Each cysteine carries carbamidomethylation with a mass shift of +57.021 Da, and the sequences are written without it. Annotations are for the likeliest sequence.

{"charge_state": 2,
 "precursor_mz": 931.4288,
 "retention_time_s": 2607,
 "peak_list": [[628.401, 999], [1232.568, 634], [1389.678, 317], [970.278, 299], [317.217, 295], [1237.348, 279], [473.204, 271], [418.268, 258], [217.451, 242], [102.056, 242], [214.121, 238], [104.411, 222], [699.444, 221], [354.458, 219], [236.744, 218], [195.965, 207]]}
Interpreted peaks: 317.22 y3; 418.27 y4; 628.40 y6; 699.44 y7; 1232.57 y11; 102.06 a1
Assignment: ESEQGVCEDEAPLTLGK (0.90)
Mods: only the fixed ones; Elemental formula: C76H124N20O32S; Precursor mass error: +1.0 ppm; Bonds covered: 5 of 16; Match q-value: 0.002; Neutral mass: 1860.843 Da

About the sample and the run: Digestion: trypsin. Instrument: Q Exactive; fragmentation: HCD.